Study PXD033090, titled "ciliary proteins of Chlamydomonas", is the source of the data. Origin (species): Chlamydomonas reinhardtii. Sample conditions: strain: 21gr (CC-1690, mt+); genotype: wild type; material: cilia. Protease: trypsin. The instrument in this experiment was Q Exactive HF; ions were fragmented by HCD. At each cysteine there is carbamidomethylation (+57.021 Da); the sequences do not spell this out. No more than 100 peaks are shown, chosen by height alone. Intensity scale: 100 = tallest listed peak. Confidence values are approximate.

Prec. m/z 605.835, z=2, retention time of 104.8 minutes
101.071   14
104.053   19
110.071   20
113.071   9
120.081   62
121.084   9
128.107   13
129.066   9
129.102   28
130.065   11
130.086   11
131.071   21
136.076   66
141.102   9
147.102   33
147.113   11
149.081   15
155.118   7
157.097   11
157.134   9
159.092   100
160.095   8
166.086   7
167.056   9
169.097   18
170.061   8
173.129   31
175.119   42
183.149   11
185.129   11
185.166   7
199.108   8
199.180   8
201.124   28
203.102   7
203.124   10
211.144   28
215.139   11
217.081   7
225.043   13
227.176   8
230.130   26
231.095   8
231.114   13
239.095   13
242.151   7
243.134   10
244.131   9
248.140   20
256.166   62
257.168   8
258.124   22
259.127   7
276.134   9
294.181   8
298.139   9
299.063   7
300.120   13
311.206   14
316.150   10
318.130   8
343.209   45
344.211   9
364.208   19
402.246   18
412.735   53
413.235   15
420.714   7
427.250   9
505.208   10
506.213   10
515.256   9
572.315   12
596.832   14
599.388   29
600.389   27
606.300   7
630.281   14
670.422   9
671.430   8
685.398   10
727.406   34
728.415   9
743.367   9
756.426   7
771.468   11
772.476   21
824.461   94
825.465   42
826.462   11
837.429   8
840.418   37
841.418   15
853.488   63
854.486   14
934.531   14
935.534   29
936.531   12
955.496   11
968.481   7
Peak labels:
  175.12 y1 +R
  402.25 y3 +NI
  727.41 y6 +PLD
  364.21 y6++
  824.46 y7 +P
  412.74 y7++
  955.50 y8 +M
  157.10 b2 +VG
  256.17 b3 +V
  129.10 a2
  596.83 prec-H2O++
  104.05 imm M
  257.17 b3 isotope
  413.24 y7++ isotope
  728.42 y6 isotope
  825.47 y7 isotope
  826.46 y7 2nd isotope
Best candidate: VGVMPPLDNIR
Match confidence: 99%
Next best: none in contention
Molecular formula: C53H91N15O15S
Share of listed intensity explained: 27%
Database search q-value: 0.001
Protein: PAS domain-containing protein (CHLRE_10g429750v5, A0A2K3D9S2)
Location: 1053-1063
Neutral mass: 1209.655 Da
Order taken from the database: V1-G2, P6-D8, N9-I10